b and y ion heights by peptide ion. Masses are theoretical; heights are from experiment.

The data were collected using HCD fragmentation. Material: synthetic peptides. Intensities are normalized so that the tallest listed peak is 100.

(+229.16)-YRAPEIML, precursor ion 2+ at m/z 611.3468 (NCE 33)
-----
* 132.102:11 y1
* 263.142:38 y2
* 359.216:6 b4^2+
* 376.226:3 y3
* 393.234:3 b1
* 423.737:93 b5^2+
* 480.279:60 b6^2+
* 545.799:100 b7^2+
* 549.335:9 b2
* 620.372:6 b3
* 673.359:2 y6
* 846.467:23 b5
* 959.551:23 b6
* 1090.592:4 b7
-----

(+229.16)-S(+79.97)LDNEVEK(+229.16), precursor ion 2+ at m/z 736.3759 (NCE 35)
-----
* 376.276:100 y1
* 397.169:41 b1
* 505.318:72 y2
* 604.387:52 y3
* 625.280:34 b3
* 733.429:23 y4
* 739.323:9 b4
* 847.472:83 y5
* 868.365:12 b5
* 962.499:33 y6
* 967.434:6 b6
* 1075.583:30 y7
* 1096.476:7 b7
-----

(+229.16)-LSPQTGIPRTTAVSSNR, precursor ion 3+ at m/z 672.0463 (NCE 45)
-----
* 175.119:69 y1
* 289.162:8 y2
* 343.254:51 b1
* 376.194:7 y3
* 430.286:100 b2
* 463.226:16 y4
* 544.794:8 y10^2+
* 562.294:11 y5
* 590.356:2 b9^2+
* 601.336:1 y11^2+
* 629.847:3 y12^2+
* 633.331:16 y6
* 655.398:27 b4
* 680.371:5 y13^2+
* 691.404:8 b11^2+
* 726.922:10 b12^2+
* 734.379:18 y7
* 744.400:2 y14^2+
* 756.445:16 b5
* 776.456:4 b13^2+
* 792.926:11 y15^2+
* 813.467:47 b6
* 819.972:2 b14^2+
* 835.427:29 y8
* 836.442:15 y16^2+
* 920.510:5 b16^2+
* 926.551:16 b7
* 1088.581:3 y10
-----

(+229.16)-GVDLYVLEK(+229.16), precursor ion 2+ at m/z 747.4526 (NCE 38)
-----
* 287.192:19 b1
* 376.276:39 y1
* 386.260:16 b2
* 501.287:100 b3
* 505.318:22 y2
* 614.371:33 b4
* 618.402:33 y3
* 717.471:20 y4
* 777.434:49 b5
* 876.503:29 b6
* 880.534:16 y5
* 989.587:14 b7
* 993.618:19 y6
* 1108.645:8 y7
* 1118.630:11 b8
* 1207.714:1 y8
-----

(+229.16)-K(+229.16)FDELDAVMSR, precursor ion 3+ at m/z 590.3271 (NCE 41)
-----
* 175.119:18 y1
* 262.151:4 y2
* 294.218:3 b1^2+
* 367.752:1 b2^2+
* 393.191:4 y3
* 425.265:44 b3^2+
* 489.787:19 b4^2+
* 492.260:5 y4
* 546.329:6 b5^2+
* 563.297:50 y5
* 603.842:100 b6^2+
* 639.361:40 b7^2+
* 678.324:13 y6
* 688.895:9 b8^2+
* 791.408:14 y7
* 797.931:5 b10^2+
* 849.523:3 b3
* 920.451:22 y8
* 978.566:3 b4
* 1035.478:7 y9
* 1182.546:13 y10
* 1206.677:7 b6
* 1277.714:3 b7
-----

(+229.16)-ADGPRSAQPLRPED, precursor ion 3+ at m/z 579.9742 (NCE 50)
-----
* 134.045:6 y1
* 263.087:7 y2
* 301.207:22 b1
* 360.140:29 y3
* 363.708:14 b5^2+
* 407.224:8 b6^2+
* 416.234:100 b2
* 442.743:21 b7^2+
* 473.256:53 b3
* 506.772:44 b8^2+
* 516.241:4 y4
* 555.299:10 b9^2+
* 570.308:8 b4
* 611.841:4 b10^2+
* 629.325:8 y5
* 661.844:10 y12^2+
* 726.378:30 y6
* 854.437:3 y7
* 925.474:7 y8
* 1012.506:14 y9
-----

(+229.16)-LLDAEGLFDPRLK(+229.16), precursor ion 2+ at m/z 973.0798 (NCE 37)
-----
* 343.254:10 b1
* 376.276:4 y1
* 456.338:6 b2
* 489.360:2 y2
* 571.365:17 b3
* 642.402:4 b4
* 687.901:1 y10^2+
* 742.514:100 y4
* 771.445:7 b5
* 828.466:5 b6
* 941.551:3 b7
* 1088.619:2 b8
* 1203.646:16 b9
-----

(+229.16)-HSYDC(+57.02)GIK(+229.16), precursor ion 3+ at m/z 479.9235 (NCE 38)
-----
* 184.118:5 b1^2+
* 227.634:8 b2^2+
* 309.166:4 b3^2+
* 353.710:2 y4^2+
* 366.679:35 b4^2+
* 367.229:25 b1
* 376.276:100 y1
* 446.695:4 b5^2+
* 454.261:30 b2
* 475.205:4 b6^2+
* 489.360:21 y2
* 546.381:41 y3
* 617.324:8 b3
* 706.412:12 y4
* 732.351:24 b4
* 821.439:7 y5
* 892.382:2 b5
* 949.404:8 b6
-----

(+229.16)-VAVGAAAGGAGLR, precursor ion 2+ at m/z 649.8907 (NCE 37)
-----
* 175.119:50 y1
* 288.203:2 y2
* 329.239:83 b1
* 345.224:5 y3
* 400.276:80 b2
* 416.262:4 y4
* 473.283:4 y5
* 499.344:38 b3
* 530.305:9 y6
* 556.366:20 b4
* 601.342:12 y7
* 627.403:31 b5
* 672.379:16 y8
* 698.440:31 b6
* 743.416:11 y9
* 769.477:16 b7
* 800.437:72 y10
* 826.498:9 b8
* 883.520:15 b9
* 899.506:42 y11
* 954.557:11 b10
* 970.543:100 y12
* 1011.578:21 b11
-----

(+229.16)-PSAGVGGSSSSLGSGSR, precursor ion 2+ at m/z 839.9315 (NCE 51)
-----
* 175.119:80 y1
* 262.151:9 y2
* 319.172:13 y3
* 406.204:12 y4
* 414.255:70 b2
* 463.226:13 y5
* 485.292:45 b3
* 542.314:100 b4
* 576.310:10 y6
* 641.382:38 b5
* 663.342:8 y7
* 698.403:18 b6
* 750.374:4 y8
* 755.425:31 b7
* 837.406:5 y9
* 842.457:10 b8
* 929.489:8 b9
* 1016.521:4 b10
-----

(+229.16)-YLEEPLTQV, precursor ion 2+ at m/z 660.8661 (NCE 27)
-----
* 246.145:26 y2
* 347.193:21 y3
* 393.234:2 b1
* 506.318:2 b2
* 557.329:13 y5
* 635.360:10 b3
* 764.403:100 b4
* 861.456:6 b5
* 974.540:59 b6
* 1075.587:37 b7
* 1203.646:2 b8
-----

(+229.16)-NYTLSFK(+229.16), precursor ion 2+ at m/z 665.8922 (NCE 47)
-----
* 344.213:100 b1
* 376.276:41 y1
* 507.276:37 b2
* 523.344:15 y2
* 608.324:32 b3
* 610.376:17 y3
* 721.408:8 b4
* 723.460:6 y4
* 808.440:6 b5
* 824.508:4 y5
* 987.571:1 y6
-----